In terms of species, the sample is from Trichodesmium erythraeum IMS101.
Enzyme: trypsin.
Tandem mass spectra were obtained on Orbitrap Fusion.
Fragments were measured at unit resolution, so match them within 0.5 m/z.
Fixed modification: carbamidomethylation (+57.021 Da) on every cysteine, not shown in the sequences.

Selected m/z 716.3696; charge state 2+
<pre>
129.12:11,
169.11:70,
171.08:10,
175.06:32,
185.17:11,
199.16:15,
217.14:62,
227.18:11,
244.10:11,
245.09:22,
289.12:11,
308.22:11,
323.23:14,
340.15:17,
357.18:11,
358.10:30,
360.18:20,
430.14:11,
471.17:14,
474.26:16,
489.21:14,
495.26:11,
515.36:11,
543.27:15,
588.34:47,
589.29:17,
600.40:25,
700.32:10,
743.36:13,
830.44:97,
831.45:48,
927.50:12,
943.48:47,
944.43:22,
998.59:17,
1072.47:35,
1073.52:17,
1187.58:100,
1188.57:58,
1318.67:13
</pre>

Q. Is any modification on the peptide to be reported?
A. No.

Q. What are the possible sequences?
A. LMDELLENWIR
Confidence: 0.99

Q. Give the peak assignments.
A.
- 175.06: y1
- 217.14: a2
- 227.18: b2-H2O
- 245.09: b2
- 360.18: b3
- 471.17: b4-H2O
- 474.26: y3
- 489.21: b4
- 588.34: y4
- 589.29: y4 13C
- 700.32: y5-NH3
- 830.44: y6
- 831.45: y6 13C
- 943.48: y7
- 944.43: y7 13C
- 1072.47: y8
- 1073.52: y8 13C
- 1187.58: y9
- 1188.57: y9 13C
- 1318.67: y10

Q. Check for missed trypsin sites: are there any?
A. Count: 0.

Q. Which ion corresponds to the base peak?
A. At m/z 1187.58: y9, corresponding to the last 9 residues (DELLENWIR), charge 1+.